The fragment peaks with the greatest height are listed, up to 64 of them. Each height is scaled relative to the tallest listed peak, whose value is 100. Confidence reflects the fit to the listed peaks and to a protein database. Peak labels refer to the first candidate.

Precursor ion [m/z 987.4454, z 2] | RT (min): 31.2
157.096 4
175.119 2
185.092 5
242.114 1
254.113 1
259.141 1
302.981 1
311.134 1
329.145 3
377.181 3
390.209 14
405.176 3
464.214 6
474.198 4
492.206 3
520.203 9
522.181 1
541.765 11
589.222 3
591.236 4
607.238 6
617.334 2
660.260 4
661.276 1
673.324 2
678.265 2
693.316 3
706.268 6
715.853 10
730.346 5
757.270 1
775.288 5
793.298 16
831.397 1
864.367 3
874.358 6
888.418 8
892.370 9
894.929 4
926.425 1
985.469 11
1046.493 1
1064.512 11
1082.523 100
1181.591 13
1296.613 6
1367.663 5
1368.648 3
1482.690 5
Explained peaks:
  175.119 y_1 +R
  390.209 y_4 +TGG
  673.324 y_7 +PAD
  730.346 y_8 +G
  831.397 y_9 +T
  888.418 y_10 +G
  985.469 y_11 +P
  1082.523 y_12 +P
  541.765 y_12++
  1181.591 y_13 +V
  1296.613 y_14 +D
  1367.663 y_15 +A
  1482.690 y_16 +D
  185.092 b_2 +SP
  329.145 b_4 +SG
  492.206 b_5 +Y
  607.238 b_6 +D
  678.265 b_7 +A
  793.298 b_8 +D
  892.370 b_9 +V
  1064.512 y_12-H2O
  254.113 b_3-H2O
  311.134 b_4-H2O
  474.198 b_5-H2O
  589.222 b_6-H2O
  660.260 b_7-H2O
  775.288 b_8-H2O
  874.358 b_9-H2O
  157.096 a_2
  464.214 a_5
  864.367 a_9
  242.114 int PSG
  405.176 int PSGY
  520.203 int PSGYD
  591.236 int PSGYDA
Candidate: SPSGYDADVPPGTGPADTGGR (confidence 99%)
Modifications: none | Cleavages seen: 14 of 20 | Protein match: Uncharacterized protein (FRAAL1024, Q0RRX6) | Organism: Frankia alni | Precursor neutral mass: 1972.876 Da | Order taken from the database: S1-P2, S3-G4, P15-D17, T18-G20

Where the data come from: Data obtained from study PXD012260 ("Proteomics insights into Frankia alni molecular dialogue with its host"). The sample is from Frankia alni ACN14a. The sample: strain: ACN14a. Enzyme: trypsin. Run on Q Exactive.